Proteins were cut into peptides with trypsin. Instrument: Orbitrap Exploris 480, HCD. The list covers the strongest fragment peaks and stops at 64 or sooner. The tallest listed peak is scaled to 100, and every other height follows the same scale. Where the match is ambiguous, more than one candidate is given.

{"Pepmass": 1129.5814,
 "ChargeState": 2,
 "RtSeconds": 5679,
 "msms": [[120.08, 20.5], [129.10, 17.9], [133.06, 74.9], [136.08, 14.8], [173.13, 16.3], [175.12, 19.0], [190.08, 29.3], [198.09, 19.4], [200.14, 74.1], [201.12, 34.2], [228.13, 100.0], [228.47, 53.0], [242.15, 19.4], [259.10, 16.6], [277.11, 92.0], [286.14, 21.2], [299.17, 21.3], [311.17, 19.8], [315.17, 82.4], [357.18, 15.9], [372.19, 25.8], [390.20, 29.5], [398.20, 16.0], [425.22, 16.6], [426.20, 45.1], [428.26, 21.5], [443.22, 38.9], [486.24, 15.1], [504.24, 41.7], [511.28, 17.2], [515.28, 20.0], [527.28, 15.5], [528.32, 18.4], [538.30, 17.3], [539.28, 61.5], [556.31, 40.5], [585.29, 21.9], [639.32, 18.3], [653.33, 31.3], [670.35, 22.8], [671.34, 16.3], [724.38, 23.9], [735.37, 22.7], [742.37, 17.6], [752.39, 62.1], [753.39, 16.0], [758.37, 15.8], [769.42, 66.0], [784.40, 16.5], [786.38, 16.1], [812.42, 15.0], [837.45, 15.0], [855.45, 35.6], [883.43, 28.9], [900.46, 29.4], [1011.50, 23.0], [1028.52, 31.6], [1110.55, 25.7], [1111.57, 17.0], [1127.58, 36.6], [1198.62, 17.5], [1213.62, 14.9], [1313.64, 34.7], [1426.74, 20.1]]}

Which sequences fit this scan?
1. LANSGINVMQVADLQSINISGN [99%]

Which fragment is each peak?
y1 (133.06) | internal-SI-CO (173.13) | y2 (190.08) | internal-IN-CO (200.14) | internal-SI (201.12) | internal-IN (228.13) | internal-LQ (242.15) | y3-H2O (259.10) | y3 (277.11) | internal-VAD (286.14) | b3 (299.17) | internal-SIN (315.17) | internal-DLQ (357.18) | y4-H2O (372.19) | y4 (390.20) | b5-H2O (425.22) | b5-NH3 (426.20) | b5 (443.22) | y5-H2O (486.24) | y5 (504.24) | b6-H2O (538.30) | b6-NH3 (539.28) | b6 (556.31) | b7-NH3 (653.33) | b7 (670.35) | b8-NH3 (752.39) | b8 (769.42) | b9-NH3 (883.43) | b9 (900.46) | b10-NH3 (1011.50) | b10 (1028.52) | b11-NH3 (1110.55) | b11 (1127.58) | b12 (1198.62) | y12-NH3 (1213.62) | b13 (1313.64) | b14 (1426.74)

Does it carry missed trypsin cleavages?
It has none.